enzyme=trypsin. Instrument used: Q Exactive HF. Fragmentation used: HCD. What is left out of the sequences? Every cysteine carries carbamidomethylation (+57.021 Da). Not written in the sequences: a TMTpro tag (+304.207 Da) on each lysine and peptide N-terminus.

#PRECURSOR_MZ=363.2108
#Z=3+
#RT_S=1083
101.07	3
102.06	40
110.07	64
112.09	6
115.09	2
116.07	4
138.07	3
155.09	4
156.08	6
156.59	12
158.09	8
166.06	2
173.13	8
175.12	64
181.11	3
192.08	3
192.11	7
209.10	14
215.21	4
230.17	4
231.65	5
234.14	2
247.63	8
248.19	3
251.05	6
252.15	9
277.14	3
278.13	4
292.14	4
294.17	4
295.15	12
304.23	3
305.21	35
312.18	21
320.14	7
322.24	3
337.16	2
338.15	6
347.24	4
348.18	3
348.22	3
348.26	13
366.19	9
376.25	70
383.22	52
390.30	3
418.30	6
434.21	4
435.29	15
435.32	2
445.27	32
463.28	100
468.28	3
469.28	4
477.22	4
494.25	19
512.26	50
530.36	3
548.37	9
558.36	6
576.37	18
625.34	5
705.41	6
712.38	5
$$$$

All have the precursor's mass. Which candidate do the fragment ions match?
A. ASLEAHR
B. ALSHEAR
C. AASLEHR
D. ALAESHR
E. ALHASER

A fits best. The b and y ions that match come to 12 for A, 5 for B, 5 for C, 5 for D and 3 for E.

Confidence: 99%
Annotated peaks: 102.06 imm E; 110.07 imm H; 112.09 imm R-NH3; 156.59 y2^2; 158.09 y1-NH3; 175.12 y1; 181.11 internal-AH-CO; 192.11 y3^2; 209.10 internal-AH; 247.63 y4-H2O^2; 294.17 y2-H2O; 295.15 y2-NH3; 305.21 cleaved tag; 312.18 y2; 320.14 internal-EAH-H2O; 338.15 internal-EAH; 348.18 y6-NH3^2; 348.26 a1; 366.19 y3-NH3; 376.25 b1; 383.22 y3; 435.29 a2; 445.27 b2-H2O; 463.28 b2; 494.25 y4-H2O; 512.26 y4; 548.37 a3; 558.36 b3-H2O; 576.37 b3; 625.34 y5; 705.41 b4; 712.38 y6